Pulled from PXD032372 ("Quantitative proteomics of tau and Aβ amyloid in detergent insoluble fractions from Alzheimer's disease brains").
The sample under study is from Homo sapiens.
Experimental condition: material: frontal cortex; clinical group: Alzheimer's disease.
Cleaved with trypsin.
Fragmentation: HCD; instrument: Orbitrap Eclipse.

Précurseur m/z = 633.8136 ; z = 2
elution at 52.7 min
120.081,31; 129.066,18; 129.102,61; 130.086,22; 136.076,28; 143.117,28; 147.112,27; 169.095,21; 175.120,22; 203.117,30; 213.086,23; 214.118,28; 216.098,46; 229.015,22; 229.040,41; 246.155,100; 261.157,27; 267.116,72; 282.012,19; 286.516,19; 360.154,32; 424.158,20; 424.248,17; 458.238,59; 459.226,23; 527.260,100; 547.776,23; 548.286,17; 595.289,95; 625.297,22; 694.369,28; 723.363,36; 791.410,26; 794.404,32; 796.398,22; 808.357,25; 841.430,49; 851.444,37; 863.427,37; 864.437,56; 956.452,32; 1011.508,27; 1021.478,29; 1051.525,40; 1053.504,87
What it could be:
1) VNPDFVHPDAR (prob. 99%)
Molecular formula: C56H83N17O17
Precursor mass error: -2.1 ppm
Explained intensity: 46%
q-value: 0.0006
Protein match: Protein kinase C gamma type (PRKCG, P05129)
Location: 676-686
Protein's organism: Homo sapiens
Specificity: one end was not made by the enzyme
Residues whose order the peaks leave open: V1-N2, P8-D9
Identified fragments:
  175.120 y1 +R
  246.155 y2 +A
  458.238 y4 +PD
  595.289 y5 +H
  694.369 y6 +V
  841.430 y7 +F
  956.452 y8 +D
  1053.504 y9 +P
  527.260 y9 2+
  214.118 b2 +VN
  1021.478 b9
  625.297 prec-NH3 2+
  213.086 int(PD)
  360.154 int(PDF)
  459.226 int(PDFV)
  120.081 F immonium